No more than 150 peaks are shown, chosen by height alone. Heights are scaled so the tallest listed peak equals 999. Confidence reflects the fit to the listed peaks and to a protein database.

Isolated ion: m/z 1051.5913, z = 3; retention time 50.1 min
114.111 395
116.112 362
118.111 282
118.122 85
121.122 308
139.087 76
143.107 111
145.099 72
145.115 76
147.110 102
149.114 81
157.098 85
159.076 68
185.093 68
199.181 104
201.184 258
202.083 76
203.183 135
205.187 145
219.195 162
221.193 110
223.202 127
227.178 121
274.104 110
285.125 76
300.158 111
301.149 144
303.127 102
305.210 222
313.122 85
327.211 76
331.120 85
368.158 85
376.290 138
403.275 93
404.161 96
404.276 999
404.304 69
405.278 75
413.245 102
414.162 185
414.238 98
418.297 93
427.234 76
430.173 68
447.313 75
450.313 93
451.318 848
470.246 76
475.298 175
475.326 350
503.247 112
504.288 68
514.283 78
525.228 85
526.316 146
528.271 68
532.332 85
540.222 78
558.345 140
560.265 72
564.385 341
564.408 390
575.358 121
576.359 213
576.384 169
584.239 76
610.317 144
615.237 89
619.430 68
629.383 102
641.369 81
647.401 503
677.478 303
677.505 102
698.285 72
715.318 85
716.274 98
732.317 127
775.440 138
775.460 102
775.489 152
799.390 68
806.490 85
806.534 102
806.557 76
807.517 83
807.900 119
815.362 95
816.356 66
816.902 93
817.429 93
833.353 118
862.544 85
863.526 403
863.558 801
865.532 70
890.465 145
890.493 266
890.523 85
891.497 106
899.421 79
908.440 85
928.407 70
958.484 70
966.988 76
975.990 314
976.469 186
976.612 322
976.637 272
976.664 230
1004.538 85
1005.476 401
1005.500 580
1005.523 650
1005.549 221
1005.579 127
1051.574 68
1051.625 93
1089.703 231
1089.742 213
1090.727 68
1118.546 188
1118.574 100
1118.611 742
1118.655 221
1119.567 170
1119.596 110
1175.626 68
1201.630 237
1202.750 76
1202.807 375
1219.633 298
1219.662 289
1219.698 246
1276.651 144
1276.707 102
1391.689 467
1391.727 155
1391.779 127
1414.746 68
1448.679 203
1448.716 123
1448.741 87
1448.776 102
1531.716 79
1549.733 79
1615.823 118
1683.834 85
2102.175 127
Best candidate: [iTRAQ8plex]-VATAQDDITGDGTTSNVLIIGELLK[iTRAQ8plex] (confident, 99%)
Mods: an iTRAQ 8-plex tag on the N-terminus and an iTRAQ 8-plex tag on K25; Elemental formula: C123[13C]14H234N34[15N]2O47; Theoretical neutral mass: 3151.7437 Da; Precursor mass error: +2.6 ppm; Intensity explained: 45%; Backbone bonds with an ion: 21 of 24; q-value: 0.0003
Fragment assignments: 114.111 reporter | 116.112 reporter | 118.111 reporter | 118.122 reporter | 121.122 reporter | 159.076 internal TG | 199.181 internal LI-CO | 202.083 internal SN | 227.178 internal LI | 274.104 internal TGD | 301.149 internal TAQ | 303.127 internal TSN | 305.210 tag ion | 376.290 a1 | 404.276 b1 | 405.278 b1 iso1 | 451.318 y1 | 475.326 b2 | 558.345 b3-H2O | 564.408 y2 | 576.359 b3 | 629.383 b4-H2O | 647.401 b4 | 677.478 y3 | 775.460 b5 | 806.534 y4 | 863.558 y5 | 890.493 b6 | 891.497 b6 iso1 | 976.637 y6 | 1005.523 b7 | 1089.703 y7 | 1118.611 b8 | 1201.630 b9-H2O | 1202.807 y8 | 1219.633 b9 | 1276.651 b10 | 1391.689 b11 | 1448.716 b12 | 1549.733 b13

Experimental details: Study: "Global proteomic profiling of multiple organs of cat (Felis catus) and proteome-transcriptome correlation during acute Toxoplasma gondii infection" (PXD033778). Organism(s): Felis catus. Proteolysis was carried out with trypsin. The measurements were made on TripleTOF 5600.